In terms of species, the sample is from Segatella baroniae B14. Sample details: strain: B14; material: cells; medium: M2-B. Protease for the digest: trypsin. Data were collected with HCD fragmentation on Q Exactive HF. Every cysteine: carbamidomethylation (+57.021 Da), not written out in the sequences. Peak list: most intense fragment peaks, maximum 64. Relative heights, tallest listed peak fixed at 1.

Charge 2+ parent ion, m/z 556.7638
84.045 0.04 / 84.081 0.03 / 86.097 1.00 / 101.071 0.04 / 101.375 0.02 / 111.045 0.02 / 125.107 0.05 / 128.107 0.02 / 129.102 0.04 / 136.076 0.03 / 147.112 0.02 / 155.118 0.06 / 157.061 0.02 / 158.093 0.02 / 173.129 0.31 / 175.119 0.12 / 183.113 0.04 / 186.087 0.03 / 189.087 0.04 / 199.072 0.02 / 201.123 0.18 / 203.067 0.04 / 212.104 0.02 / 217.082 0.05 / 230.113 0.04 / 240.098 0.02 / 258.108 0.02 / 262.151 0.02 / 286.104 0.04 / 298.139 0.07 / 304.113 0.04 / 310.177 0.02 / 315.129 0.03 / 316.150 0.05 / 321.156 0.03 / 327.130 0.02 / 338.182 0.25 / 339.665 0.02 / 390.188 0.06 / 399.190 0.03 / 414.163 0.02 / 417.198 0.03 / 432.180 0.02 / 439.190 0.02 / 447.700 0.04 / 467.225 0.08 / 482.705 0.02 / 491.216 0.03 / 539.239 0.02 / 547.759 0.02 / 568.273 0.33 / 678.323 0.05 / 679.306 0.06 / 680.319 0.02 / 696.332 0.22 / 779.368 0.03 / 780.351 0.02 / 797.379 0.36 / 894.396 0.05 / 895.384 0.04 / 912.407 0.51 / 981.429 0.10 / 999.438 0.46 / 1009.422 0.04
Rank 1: LSDTQTEYR
Assignment confidence: 99%
Elemental formula: C46H73N13O19
Theoretical neutral mass: 1111.5146 Da
Matched intensity: 90%
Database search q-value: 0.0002
Precursor neutral mass: 1111.513 Da
Order not fixed by the main ion series: none
Ions assigned: 84.045: E-H2O immonium, 86.097: L/I immonium, 101.071: Q immonium, 136.076: Y immonium, 158.093: y(1)-NH3, 173.129: a(2), 175.119: y(1), 183.113: b(2)-H2O, 189.087: internal DT-CO, 199.072: internal DT-H2O, 201.123: b(2), 203.067: internal SD, 212.104: internal TQ-H2O, 217.082: internal DT, 230.113: internal TQ, 286.104: internal SDT-H2O, 298.139: b(3)-H2O, 304.113: internal SDT, 316.150: b(3), 321.156: y(2)-NH3, 338.182: y(2), 339.665: y(5)-H2O++, 390.188: y(6)-H2O++, 399.190: y(6)++, 417.198: b(4), 447.700: y(7)-H2O++, 467.225: y(3), 491.216: y(8)-H2O++, 547.759: precursor-H2O++, 568.273: y(4), 678.323: y(5)-H2O, 679.306: y(5)-NH3, 696.332: y(5), 779.368: y(6)-H2O, 780.351: y(6)-NH3, 797.379: y(6), 894.396: y(7)-H2O, 895.384: y(7)-NH3, 912.407: y(7), 981.429: y(8)-H2O, 999.438: y(8)